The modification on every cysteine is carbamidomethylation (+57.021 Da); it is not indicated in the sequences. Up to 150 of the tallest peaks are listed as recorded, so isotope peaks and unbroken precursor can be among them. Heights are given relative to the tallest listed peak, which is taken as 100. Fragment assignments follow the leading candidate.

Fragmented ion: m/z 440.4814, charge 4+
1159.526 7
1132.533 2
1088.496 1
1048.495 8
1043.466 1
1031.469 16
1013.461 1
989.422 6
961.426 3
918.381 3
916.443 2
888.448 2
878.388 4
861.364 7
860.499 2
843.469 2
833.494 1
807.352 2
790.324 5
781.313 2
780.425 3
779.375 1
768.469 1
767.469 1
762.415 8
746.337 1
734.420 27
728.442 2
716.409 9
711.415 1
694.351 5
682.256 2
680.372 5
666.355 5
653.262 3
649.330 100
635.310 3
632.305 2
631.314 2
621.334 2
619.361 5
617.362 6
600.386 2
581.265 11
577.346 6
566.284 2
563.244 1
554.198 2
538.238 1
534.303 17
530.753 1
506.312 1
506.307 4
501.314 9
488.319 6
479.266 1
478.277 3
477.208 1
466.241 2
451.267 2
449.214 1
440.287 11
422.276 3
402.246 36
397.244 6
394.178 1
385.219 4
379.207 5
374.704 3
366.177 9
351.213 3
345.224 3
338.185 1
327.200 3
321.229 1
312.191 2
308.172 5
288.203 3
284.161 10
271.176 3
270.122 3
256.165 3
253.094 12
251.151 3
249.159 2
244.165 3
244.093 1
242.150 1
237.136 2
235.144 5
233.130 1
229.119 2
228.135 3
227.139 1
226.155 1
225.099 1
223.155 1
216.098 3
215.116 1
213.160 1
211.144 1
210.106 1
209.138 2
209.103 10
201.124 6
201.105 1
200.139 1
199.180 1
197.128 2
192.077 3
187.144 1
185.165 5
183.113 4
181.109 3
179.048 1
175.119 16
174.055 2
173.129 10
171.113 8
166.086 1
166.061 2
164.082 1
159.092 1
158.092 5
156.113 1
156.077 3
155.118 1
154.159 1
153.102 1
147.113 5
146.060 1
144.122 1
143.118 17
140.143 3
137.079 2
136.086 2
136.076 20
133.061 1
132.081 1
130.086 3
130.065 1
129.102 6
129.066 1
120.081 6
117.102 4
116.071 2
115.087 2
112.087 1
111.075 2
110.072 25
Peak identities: 175.119 -> y1 | 288.203 -> y2 | 345.224 -> y3 | 402.246 -> y4 | 501.314 -> y5 | 600.386 -> y6 | 728.442 -> y7 | 843.469 -> y8 | 171.113 -> b2 | 242.150 -> b3 | 379.207 -> b4 | 478.277 -> b5 | 916.443 -> b8 | 1031.469 -> b9 | 1159.526 -> b10 | 158.092 -> y1-NH3 | 271.176 -> y2-NH3 | 385.219 -> y4-NH3 | 711.415 -> y7-NH3 | 153.102 -> b2-H2O | 1013.461 -> b9-H2O | 143.118 -> a2 | 351.213 -> a4 | 888.448 -> a8 | 228.135 -> GGL internal | 256.165 -> VVG internal | 308.172 -> VAH internal | 538.238 -> HVWD internal | 554.198 -> WDHD internal | 110.072 -> imm(H) | 112.087 -> imm(R-NH3) | 159.092 -> imm(W) | 111.075 -> imm(H) 13C | 144.122 -> a2 13C
First choice: AVAHVWDHDQVVGGLR
Chance of being right: 0.99
Mods: none | Molecular formula: C78H119N25O22 | Explained intensity: 27% | Backbone bonds with an ion: 12 of 15

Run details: The study covers Spodoptera frugiperda and Trichoplusia ni. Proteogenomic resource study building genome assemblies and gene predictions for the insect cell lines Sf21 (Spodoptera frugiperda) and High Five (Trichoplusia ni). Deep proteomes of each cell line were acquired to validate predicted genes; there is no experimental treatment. Experimental condition: strain: Sf21; material: cells; extract: tryptic peptides, high pH reversed-phase prefractionated; method: MaxQuant Andromeda peak list, HCD FTMS. Digestion enzyme: trypsin. Fragments with a clear isotope pattern were recalculated as singly charged ions.